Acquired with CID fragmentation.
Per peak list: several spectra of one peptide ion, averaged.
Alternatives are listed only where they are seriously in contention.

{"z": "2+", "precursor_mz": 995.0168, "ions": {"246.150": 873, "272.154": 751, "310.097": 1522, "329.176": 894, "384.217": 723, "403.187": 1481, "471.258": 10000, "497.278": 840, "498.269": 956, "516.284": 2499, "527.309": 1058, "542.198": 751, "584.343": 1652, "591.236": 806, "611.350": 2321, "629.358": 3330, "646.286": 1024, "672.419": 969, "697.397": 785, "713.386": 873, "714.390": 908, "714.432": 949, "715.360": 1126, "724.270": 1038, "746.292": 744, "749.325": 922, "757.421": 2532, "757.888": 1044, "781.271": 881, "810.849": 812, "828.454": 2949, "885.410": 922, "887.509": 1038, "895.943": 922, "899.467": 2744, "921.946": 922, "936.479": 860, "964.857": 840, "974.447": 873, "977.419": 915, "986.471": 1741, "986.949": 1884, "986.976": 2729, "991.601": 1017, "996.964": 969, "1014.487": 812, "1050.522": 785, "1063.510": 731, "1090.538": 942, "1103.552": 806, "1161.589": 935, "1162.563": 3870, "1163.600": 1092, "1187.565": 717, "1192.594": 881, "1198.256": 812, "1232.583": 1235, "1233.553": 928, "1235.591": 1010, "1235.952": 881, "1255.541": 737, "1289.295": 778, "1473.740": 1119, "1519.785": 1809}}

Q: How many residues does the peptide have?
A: Residue count: 18.

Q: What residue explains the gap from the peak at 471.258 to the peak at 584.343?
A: A difference of 113.085 is observed; it matches leucine or isoleucine (L/I), residue mass 113.084.

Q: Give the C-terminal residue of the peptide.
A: R, arginine.

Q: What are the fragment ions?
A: {"246.150": "y2", "272.154": "b3", "403.187": "b4", "471.258": "y5", "498.269": "b5-H2O", "516.284": "b5", "584.343": "y6", "611.350": "b6-H2O", "629.358": "b6", "713.386": "y7", "757.421": "b7", "828.454": "b8", "899.467": "y8", "986.471": "prec-NH3++", "986.976": "prec-NH3++ isotope", "1014.487": "y9", "1090.538": "b10", "1161.589": "y10", "1232.583": "y11", "1473.740": "y13"}

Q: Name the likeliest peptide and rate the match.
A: SLAMLLQAFDWELPAGAR [0.99]

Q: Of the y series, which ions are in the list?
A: y2, y5, y6, y7, y8, y9, y10, y11 and y13.